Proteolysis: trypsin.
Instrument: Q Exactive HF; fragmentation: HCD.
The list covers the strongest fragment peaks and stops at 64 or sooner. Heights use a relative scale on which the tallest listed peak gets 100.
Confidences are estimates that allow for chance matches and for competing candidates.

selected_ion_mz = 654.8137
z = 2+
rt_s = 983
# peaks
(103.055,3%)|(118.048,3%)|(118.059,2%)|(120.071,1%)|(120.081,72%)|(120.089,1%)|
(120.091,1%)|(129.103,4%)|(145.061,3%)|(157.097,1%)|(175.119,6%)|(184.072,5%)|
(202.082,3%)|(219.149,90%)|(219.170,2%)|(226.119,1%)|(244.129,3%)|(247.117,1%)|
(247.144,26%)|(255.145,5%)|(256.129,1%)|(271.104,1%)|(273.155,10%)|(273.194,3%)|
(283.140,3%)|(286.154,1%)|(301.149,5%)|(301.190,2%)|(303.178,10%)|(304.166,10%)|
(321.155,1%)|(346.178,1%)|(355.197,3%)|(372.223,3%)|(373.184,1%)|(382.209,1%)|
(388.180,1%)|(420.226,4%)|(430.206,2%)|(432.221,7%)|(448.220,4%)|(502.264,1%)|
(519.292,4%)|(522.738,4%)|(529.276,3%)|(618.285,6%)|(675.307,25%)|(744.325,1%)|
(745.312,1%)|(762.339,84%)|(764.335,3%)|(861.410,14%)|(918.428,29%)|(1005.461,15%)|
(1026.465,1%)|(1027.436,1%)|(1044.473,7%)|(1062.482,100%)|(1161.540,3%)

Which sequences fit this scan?
FVGSGVSGGEEGAR
Reliability: confident, 99%

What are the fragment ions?
y12 1062.482 | a2 219.149 | y8 762.339 | imm(F) 120.081 | y10 918.428 | b2 247.144 | y7 675.307 | y11 1005.461 | y9 861.410 | y3 303.178 | b3 304.166 | y4 432.221 | y12-18 1044.473 | y1 175.119 | y6 618.285 | internal VGSG 301.149 | internal GSG-18 184.072 | internal VG-28 129.103 | b5 448.220 | a5 420.226 | y12-18^2+ 522.738 | internal GSG 202.082 | internal VGS 244.129 | b6-18 529.276 | internal GS 145.061 | b5-18 430.206 | internal VG 157.097 | y8-18 744.325 | internal VGS-18 226.119 | b4-18 373.184 | b3-18 286.154 | y8-17 745.312

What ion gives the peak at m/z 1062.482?
For m/z 1062.482, the assignment is y12: the last 12 residues (GSGVSGGEEGAR), charge 1+.